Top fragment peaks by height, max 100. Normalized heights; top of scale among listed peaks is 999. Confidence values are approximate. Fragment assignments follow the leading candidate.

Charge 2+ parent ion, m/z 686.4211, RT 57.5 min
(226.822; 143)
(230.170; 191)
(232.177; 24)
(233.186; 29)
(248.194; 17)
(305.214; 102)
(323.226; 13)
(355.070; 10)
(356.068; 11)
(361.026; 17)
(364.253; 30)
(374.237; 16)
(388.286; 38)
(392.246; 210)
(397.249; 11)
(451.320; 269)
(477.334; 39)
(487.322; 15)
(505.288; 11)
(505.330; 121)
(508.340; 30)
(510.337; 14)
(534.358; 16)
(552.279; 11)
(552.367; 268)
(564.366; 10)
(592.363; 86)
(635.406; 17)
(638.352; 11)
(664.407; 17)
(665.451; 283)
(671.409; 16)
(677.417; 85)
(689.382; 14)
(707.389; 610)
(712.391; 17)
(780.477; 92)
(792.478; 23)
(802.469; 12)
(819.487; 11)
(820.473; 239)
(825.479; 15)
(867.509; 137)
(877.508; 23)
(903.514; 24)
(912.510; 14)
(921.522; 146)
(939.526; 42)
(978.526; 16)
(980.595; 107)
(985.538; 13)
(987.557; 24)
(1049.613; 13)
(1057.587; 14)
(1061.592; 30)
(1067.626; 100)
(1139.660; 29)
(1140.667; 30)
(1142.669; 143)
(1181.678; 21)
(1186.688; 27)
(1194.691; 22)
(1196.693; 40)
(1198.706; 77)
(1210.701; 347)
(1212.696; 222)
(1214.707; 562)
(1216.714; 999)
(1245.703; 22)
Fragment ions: 451.320 = y1 +K[+304.2071], 552.367 = y2 +T, 665.451 = y3 +I, 780.477 = y4 +D, 867.509 = y5 +S, 980.595 = y6 +L, 392.246 = b1 +[+304.2071]-S, 505.330 = b2 +L, 592.363 = b3 +S, 707.389 = b4 +D, 820.473 = b5 +I, 921.522 = b6 +T, 534.358 = y2-H2O, 487.322 = b2-H2O, 689.382 = b4-H2O, 802.469 = b5-H2O, 903.514 = b6-H2O, 364.253 = a1, 477.334 = a2, 564.366 = a3, 792.478 = a5, 677.417 = precursor-H2O++, 305.214 = cleaved tag
Suggested sequence: [+304.2071]-SLSDITK[+304.2071], probability 99%
Formula: C48[13C]14H108N10[15N]4O19; Calculated monoisotopic mass: 1370.8266 Da; Explained intensity: 45%; Bonds covered: 6 of 6; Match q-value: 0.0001

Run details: Proteolysis was carried out with trypsin. Tandem mass spectra were obtained on Orbitrap Fusion Lumos.